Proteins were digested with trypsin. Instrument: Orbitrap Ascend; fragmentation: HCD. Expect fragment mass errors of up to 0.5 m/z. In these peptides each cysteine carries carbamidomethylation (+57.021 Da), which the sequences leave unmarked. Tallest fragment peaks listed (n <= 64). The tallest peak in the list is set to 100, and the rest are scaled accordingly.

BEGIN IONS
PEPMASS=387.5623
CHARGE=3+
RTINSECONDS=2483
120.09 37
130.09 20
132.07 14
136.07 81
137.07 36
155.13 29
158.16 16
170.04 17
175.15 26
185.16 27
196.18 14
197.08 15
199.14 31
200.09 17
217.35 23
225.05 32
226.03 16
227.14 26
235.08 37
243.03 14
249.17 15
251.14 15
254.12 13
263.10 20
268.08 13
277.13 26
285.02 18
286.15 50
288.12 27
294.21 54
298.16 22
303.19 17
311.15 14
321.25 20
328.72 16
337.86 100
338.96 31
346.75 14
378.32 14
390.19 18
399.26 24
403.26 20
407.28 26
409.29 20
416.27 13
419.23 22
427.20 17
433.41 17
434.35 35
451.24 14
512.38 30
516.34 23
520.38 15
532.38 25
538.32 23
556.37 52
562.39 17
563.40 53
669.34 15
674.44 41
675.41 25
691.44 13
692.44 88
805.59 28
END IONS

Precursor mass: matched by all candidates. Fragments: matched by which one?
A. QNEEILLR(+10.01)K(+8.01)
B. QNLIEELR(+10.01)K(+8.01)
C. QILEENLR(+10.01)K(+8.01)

B

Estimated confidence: almost certain
Peak annotations:
- y1, 155.13
- y2, 321.25
- y3, 434.35
- y4, 563.40
- y5, 692.44
- y5++, 346.75
- y6, 805.59
- y6++, 403.26
- b4++, 235.08